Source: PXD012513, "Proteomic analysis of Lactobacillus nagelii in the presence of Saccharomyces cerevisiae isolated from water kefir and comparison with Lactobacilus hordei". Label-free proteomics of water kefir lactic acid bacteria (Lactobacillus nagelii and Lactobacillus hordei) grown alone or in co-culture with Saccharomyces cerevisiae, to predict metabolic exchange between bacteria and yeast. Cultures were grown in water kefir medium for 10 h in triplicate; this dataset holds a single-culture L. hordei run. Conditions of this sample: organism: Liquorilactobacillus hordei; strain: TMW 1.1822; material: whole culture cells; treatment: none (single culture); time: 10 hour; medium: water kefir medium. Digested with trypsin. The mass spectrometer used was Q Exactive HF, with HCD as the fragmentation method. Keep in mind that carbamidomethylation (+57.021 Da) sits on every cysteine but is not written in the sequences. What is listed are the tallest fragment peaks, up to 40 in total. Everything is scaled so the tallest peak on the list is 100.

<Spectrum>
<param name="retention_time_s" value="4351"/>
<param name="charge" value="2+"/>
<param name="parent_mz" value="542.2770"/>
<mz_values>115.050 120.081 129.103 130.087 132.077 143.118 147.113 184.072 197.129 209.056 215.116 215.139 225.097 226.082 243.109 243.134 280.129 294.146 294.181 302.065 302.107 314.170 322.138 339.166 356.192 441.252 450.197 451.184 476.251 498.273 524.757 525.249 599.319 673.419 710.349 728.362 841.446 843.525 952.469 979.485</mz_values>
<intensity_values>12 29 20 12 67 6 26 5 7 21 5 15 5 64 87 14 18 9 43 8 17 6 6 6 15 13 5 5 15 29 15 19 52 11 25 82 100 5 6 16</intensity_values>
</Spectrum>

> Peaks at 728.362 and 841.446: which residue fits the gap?
The match is leucine or isoleucine (L/I): gap 113.084, residue mass 113.084.

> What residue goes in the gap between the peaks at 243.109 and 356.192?
The residue matching the gap of 113.083 is leucine or isoleucine (L/I), residue mass 113.084.

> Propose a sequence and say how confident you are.
* NQLETGFFK (confidence 99%)

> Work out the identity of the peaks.
120.081 immonium F
129.103 y1-18
130.087 y1-17
147.113 y1
215.116 a2
215.139 int(LE-28)
225.097 b2-18
226.082 b2-17
243.109 b2
243.134 int(LE)
294.181 y2
339.166 b3-17
356.192 b3
441.252 y3
476.251 y8-18^2
498.273 y4
599.319 y5
710.349 y6-18
728.362 y6
841.446 y7